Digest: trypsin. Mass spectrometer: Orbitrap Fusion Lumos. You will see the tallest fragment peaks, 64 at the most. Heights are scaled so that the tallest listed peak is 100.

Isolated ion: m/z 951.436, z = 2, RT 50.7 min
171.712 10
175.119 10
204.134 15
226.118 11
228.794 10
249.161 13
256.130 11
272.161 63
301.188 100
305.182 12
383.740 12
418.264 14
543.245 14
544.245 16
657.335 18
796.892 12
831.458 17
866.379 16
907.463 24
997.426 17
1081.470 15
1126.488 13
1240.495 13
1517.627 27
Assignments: 204.13 -> y_2 | 301.19 -> y_3 | 866.38 -> y_8 | 997.43 -> y_9 | 1126.49 -> y_10 | 1240.50 -> y_11 | 1517.63 -> y_13 | 272.16 -> b_3 | 256.13 -> internal-TPG
Peptide candidates: {"TGIIYNNEMDDFSTPGK": 0.99}
Molecular formula: C82H124N20O30S
Share of listed intensity explained: 57%
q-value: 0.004
Observed mass: 1900.857 Da
Order not fixed by the main ion series: T1-I3, Y5-N6, D10-T14, G16-K17